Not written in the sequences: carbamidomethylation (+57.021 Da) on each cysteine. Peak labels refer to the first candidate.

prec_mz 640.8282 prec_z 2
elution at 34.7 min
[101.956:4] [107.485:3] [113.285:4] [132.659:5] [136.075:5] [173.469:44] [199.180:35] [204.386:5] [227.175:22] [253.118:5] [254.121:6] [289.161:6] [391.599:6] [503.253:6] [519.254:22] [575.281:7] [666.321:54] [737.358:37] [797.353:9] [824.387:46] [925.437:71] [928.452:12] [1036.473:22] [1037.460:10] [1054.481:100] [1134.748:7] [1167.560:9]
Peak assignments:
a2	199.180
b2	227.175
y2	289.161
y4	519.254
y10-H2O^2	575.281
y5	666.321
y6	737.358
y7	824.387
y8	925.437
y9-H2O	1036.473
y9-NH3	1037.460
y9	1054.481
y10	1167.560
Likeliest peptide: LLETSAFTENR
Estimated probability: 99%
Molecular formula: C55H89N15O20 | Calculated mass: 1279.6408 Da | Mass error: +0.8 ppm | Matched intensity: 78% | Bonds covered: 8 of 10 | Protein match: Acetyl-CoA/biotin carboxylase (cut6, B6K3W9) | Location: 574-584 | Taxon: Schizosaccharomyces japonicus | Order taken from the database: T8-E9, N10-R11

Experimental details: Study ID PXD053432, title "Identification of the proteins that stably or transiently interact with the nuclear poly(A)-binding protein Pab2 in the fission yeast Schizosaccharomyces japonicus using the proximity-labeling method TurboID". Sampled organism(s): Schizosaccharomyces japonicus. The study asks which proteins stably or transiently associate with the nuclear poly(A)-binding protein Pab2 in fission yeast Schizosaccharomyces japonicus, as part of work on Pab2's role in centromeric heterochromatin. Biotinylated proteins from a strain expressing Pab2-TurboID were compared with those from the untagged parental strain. Cells lysed in RIPA buffer; biotinylated proteins captured on streptavidin beads, trypsin-digested, desalted on SOLAµ plates; label-free nanoLC-MS/MS (Easy-nLC 1200, 60-min C18 gradient) on Orbitrap Fusion; MaxQuant search. Experimental condition: material: vegetative cells; genotype: parental strain (untagged); treatment: no bait (parental control); extract: streptavidin enrichment of biotinylated proteins. The proteins were cleaved with trypsin. MS instrument: Orbitrap Fusion | fragmentation: HCD.